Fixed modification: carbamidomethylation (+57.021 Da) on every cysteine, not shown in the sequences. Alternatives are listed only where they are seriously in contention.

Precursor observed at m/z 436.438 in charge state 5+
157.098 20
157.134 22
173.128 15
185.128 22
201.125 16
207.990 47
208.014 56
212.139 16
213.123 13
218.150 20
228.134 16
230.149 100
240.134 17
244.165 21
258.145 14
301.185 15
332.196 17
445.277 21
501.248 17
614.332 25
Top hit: TKEKSEAIKTTFHTMLNAK - tentative
Observed mass: 2177.154 Da
Peak annotations:
ion	m/z
y2	218.150
y3	332.196
y4	445.277
b2	230.149
y2-NH3	201.125
b2-H2O	212.139
b2-NH3	213.123

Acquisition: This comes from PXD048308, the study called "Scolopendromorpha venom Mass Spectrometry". Sample details: organism: Hemiscolopendra marginata; material: whole venom; extract: tryptic digest with spiked E. coli protein standards. Proteolytic enzyme: trypsin. The spectra were recorded on Q Exactive HF.